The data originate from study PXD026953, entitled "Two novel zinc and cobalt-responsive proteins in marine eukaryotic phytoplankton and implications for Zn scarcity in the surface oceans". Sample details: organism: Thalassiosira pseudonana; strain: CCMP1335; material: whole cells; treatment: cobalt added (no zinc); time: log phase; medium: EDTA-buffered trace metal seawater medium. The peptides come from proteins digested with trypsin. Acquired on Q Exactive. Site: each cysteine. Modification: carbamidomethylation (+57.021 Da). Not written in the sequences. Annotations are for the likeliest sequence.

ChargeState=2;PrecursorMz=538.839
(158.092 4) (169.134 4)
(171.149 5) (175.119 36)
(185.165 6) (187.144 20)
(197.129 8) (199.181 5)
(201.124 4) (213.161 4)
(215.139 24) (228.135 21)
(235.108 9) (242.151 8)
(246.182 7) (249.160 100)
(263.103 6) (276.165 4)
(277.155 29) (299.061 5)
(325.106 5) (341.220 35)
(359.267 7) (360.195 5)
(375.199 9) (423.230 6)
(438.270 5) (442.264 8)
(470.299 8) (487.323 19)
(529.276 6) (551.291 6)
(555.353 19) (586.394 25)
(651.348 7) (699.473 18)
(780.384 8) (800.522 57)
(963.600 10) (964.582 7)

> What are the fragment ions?
y2	246.182
y3	359.267
y4	487.323
y5	586.394
y6	699.473
y7	800.522
y8	963.600
b2	277.155
y4-NH3	470.299
b3-H2O	360.195
a2	249.160
internal LV-CO	185.165
internal TL-CO	187.144
internal TL-H2O	197.129
internal LV	213.161
internal TL	215.139
internal VQ	228.135
internal QL	242.151
internal LVQ	341.220
internal TLVQ	442.264

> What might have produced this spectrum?
LYTLVQLVK
Estimated confidence: 99%

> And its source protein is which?
60S ribosomal protein L31 (THAPSDRAFT_27101, B8BUM0, Thalassiosira pseudonana), residues 93 to 101.

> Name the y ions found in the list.
y2, y3, y4, y5, y6, y7 and y8.

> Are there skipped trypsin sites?
No.